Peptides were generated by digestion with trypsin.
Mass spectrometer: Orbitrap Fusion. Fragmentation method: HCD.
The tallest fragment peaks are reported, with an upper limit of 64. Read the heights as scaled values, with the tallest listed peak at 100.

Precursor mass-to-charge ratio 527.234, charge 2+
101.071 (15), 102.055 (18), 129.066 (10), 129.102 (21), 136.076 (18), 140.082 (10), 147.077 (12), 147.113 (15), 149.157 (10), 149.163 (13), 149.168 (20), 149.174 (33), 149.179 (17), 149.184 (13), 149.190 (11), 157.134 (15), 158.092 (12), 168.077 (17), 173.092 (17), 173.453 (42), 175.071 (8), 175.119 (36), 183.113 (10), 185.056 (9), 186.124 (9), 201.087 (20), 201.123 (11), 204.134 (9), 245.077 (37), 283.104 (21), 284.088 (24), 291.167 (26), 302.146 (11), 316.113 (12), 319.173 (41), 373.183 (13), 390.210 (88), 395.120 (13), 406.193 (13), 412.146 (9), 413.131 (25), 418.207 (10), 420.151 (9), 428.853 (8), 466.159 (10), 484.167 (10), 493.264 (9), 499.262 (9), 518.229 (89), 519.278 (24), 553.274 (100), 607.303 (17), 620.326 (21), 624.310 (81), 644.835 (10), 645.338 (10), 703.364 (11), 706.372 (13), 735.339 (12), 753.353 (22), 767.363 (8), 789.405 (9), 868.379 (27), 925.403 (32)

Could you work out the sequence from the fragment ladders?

Neutral precursor mass: 1052.453 Da, from m/z 527.234 at charge 2+.

y series | from C-terminus | start H2O + H+ (19.018):
y1 175.119: +156.101 = R
y3 319.173: +144.054 = perhaps G + S (order unknown)
y4 390.210: +71.037 = A
y5 553.274: +163.064 = Y
y6 624.310: +71.036 = A
y7 753.353: +129.043 = E
y8 868.379: +115.026 = D
y9 925.403: +57.024 = G
From the final y ion to the full peptide (MH+): 128.06 = Q

Result: QGDEAYA[144.054]R, incomplete where a mass is shown.

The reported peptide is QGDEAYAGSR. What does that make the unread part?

Gap 144.054 -> GS (144.053)
Its calculated mass is 1052.452 Da, and the precursor gives 1052.453.

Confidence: high, 99%
Peak annotations: [(553.274, "y5"), (518.229, "precursor-18^2"), (390.210, "y4"), (624.310, "y6"), (319.173, "y3"), (245.077, "int DE"), (175.119, "y1"), (925.403, "y9"), (868.379, "y8"), (413.131, "b4-17"), (284.088, "b3-17"), (753.353, "y7"), (283.104, "b3-18"), (201.087, "int EA"), (136.076, "Y immonium"), (102.055, "E immonium"), (173.092, "int EA-28"), (168.077, "b2-18"), (101.071, "a1"), (373.183, "y4-17"), (316.113, "int DEA"), (158.092, "a2"), (735.339, "y7-18"), (302.146, "y3-17"), (484.167, "b5-17"), (129.066, "int AG"), (412.146, "b4-18")]